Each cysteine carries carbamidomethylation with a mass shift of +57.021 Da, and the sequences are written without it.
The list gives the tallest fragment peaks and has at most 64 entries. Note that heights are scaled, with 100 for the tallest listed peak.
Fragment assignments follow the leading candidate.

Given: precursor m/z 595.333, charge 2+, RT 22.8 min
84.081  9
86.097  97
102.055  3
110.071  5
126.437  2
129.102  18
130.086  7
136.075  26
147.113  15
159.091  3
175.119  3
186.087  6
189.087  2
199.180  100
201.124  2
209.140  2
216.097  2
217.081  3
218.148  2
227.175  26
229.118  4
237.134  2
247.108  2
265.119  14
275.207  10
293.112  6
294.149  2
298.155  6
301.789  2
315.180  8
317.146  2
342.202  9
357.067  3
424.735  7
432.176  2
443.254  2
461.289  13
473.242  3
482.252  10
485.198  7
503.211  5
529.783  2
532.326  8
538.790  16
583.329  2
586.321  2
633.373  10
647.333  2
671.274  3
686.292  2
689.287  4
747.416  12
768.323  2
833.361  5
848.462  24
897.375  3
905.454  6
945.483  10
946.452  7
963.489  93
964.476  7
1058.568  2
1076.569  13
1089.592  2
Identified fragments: {"147.113": "y1", "275.207": "y2", "461.289": "y3", "532.326": "y4", "633.373": "y5", "747.416": "y6", "848.462": "y7", "424.735": "y7^2+", "963.489": "y8", "482.252": "y8^2+", "1076.569": "y9", "538.790": "y9^2+", "227.175": "b2", "342.202": "b3", "443.254": "b4", "129.102": "y1-H2O", "130.086": "y1-NH3", "945.483": "y8-H2O", "473.242": "y8-H2O^2+", "1058.568": "y9-H2O", "529.783": "y9-H2O^2+", "199.180": "a2", "586.321": "parent-H2O^2+", "189.087": "int(DT-CO)", "201.124": "int(LD-CO)", "216.097": "int(TN)", "217.081": "int(DT)", "229.118": "int(LD)", "315.180": "int(WK)", "317.146": "int(TNT)", "84.081": "imm(K-NH3)", "86.097": "imm(L/I)", "159.091": "imm(W)"}
Proposed peptide: LLDTNTAWKK
Estimated probability: 99%
Modifications: none
Monoisotopic mass: 1188.6503 Da
Bonds covered: 9 of 9
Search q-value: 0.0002
Protein: Catalase-peroxidase (katG, A0A8S8ZXI8)
Protein's organism: Sordaria macrospora
Observed mass: 1188.651 Da

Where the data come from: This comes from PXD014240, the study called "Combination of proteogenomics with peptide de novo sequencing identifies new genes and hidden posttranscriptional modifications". Taxonomy: Sordaria macrospora. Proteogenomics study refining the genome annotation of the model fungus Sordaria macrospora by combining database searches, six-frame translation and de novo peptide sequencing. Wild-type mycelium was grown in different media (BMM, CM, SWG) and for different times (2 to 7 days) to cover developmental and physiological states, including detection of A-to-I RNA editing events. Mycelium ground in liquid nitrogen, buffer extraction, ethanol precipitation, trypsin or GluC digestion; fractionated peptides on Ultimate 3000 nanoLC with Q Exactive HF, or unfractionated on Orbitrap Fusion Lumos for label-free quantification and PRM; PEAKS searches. For digestion, trypsin was used.